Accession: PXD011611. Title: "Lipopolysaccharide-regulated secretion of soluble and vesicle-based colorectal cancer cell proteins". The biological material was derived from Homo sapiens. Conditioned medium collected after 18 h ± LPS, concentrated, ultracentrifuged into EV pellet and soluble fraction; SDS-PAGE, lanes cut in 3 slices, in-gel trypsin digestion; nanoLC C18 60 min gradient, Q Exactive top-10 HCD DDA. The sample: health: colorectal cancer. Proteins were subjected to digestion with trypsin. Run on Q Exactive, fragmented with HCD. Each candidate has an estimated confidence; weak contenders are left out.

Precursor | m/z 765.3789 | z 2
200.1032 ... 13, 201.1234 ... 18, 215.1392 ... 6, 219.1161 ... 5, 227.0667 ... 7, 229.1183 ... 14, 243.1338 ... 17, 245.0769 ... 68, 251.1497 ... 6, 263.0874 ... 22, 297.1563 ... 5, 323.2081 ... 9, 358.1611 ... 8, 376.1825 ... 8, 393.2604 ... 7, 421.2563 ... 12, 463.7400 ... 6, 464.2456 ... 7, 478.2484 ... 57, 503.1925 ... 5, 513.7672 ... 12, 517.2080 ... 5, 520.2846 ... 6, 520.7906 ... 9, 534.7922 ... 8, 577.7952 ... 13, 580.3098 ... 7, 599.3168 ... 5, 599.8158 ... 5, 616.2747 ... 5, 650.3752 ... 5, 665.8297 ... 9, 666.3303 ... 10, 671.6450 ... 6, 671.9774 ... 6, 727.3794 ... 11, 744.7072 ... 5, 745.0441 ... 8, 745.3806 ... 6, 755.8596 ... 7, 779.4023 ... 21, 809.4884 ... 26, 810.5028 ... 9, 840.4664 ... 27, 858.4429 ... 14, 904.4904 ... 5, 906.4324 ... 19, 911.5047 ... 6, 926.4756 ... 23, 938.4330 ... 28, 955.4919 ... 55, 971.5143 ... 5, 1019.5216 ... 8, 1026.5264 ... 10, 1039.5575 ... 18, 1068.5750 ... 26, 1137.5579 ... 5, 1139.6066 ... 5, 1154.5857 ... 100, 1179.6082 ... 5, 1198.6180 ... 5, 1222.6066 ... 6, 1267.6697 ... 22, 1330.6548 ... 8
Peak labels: 263.0874: y2, 1330.6548: y11, 665.8297: y11 2+, 200.1032: b3, 297.1563: b4, 779.4023: b8, 926.4756: b9, 463.7400: b9 2+, 1039.5575: b10, 520.2846: b10 2+, 1154.5857: b11, 577.7952: b11 2+, 1267.6697: b12, 245.0769: y2-H2O, 358.1611: y3-H2O, 1137.5579: b11-NH3, 323.2081: internal PPK, 580.3098: internal PPKQE, 727.3794: internal PPKQEF, 464.2456: b9 2+ iso1, 666.3303: y11 2+ iso1
Suggested sequence: GAAPPKQEFLDIED, probability 0.99
PTMs: none | Theoretical neutral mass: 1528.7409 Da | Mass error: +1.5 ppm | Explained intensity: 43% | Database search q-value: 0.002 | Protein match: Metalloproteinase inhibitor 2 (TIMP2, P16035) | Precursor neutral mass: 1528.743 Da | Cleavage: one end was not made by the enzyme